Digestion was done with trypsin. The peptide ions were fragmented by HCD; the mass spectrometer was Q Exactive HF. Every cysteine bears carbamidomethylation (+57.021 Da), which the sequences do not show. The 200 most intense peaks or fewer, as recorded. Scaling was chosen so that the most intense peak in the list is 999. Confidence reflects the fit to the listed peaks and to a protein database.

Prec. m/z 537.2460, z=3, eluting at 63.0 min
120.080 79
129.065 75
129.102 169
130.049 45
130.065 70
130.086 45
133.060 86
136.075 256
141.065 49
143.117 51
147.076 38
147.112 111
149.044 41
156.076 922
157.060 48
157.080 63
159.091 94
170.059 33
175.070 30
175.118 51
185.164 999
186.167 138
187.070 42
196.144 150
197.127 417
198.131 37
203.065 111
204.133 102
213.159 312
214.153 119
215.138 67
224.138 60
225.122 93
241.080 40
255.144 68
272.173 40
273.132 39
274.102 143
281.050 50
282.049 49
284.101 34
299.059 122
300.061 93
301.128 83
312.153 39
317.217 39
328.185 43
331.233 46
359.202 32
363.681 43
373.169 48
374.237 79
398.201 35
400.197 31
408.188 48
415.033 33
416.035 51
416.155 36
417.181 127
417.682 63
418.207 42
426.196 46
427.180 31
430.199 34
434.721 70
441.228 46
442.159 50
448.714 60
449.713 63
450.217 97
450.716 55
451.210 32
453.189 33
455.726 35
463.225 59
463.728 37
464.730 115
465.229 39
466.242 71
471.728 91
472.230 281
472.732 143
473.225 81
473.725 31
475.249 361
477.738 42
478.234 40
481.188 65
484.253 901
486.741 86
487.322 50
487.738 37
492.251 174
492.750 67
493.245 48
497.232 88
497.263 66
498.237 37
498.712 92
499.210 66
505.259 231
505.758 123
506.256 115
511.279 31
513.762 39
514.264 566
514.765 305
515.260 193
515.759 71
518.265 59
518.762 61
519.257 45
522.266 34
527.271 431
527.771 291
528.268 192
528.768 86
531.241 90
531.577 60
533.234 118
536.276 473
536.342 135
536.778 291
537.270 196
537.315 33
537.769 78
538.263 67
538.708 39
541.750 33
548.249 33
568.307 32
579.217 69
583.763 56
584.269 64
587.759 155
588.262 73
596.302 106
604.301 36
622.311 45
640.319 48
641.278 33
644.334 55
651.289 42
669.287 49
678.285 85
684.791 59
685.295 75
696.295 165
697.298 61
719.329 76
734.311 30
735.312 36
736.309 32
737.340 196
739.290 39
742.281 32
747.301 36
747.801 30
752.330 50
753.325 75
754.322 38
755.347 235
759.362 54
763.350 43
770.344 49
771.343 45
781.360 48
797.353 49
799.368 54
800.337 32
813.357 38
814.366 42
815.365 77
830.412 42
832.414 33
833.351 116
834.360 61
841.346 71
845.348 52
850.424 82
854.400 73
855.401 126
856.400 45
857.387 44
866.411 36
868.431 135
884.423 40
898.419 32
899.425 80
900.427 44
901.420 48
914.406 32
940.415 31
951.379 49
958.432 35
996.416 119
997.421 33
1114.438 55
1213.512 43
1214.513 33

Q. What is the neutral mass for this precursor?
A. The neutral mass is 1608.716 Da, from (m/z − 1.00728) × 3.

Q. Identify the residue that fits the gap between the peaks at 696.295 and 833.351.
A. Subtraction gives 137.056, which matches the residue mass of histidine (H) (137.059).

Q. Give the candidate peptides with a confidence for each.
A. QLSDAVYHYDYVH [confident, 99%]

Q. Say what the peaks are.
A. 136.075 -> immonium Y, 156.076 -> y1, 157.080 -> y1 iso1, 214.153 -> a2, 224.138 -> b2-H2O, 225.122 -> b2-NH3, 255.144 -> y2, 274.102 -> internal SDA, 312.153 -> b3-NH3, 373.169 -> internal SDAV, 400.197 -> y3-H2O, 416.155 -> internal HYD, 417.181 -> y6++, 417.682 -> y6++ iso1, 418.207 -> y3, 426.196 -> b4-H2O, 427.180 -> b4-NH3, 442.159 -> internal YDY, 448.714 -> b8-H2O++, 497.232 -> b5-H2O, 498.237 -> b5-H2O iso1, 498.712 -> y7++, 499.210 -> y7++ iso1, 531.241 -> parent-H2O+++, 531.577 -> parent-H2O+++ iso1, 533.234 -> y4, 548.249 -> y8++, 579.217 -> internal YHYD, 583.763 -> y9++, 584.269 -> y9++ iso1, 587.759 -> b10-H2O++, 588.262 -> b10-H2O++ iso1, 596.302 -> b6-H2O, 641.278 -> y10++, 669.287 -> b11-H2O++, 684.791 -> y11++, 685.295 -> y11++ iso1, 696.295 -> y5, 697.298 -> y5 iso1, 759.362 -> b7-H2O, 833.351 -> y6, 834.360 -> y6 iso1, 996.416 -> y7, 997.421 -> y7 iso1

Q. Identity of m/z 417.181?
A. The peak at m/z 417.181 is assigned to y6++, which represents the last 6 residues (HYDYVH), charge 2+.

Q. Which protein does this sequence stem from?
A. Nebulin (Neb, A0A571BF58), residues 5632 to 5644.

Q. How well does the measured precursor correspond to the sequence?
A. Compared with the calculated m/z (537.2476), the error amounts to -2.9 ppm.

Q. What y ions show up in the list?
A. y1, y2, y3, y4, y5, y6, y7, y8, y9, y10 and y11.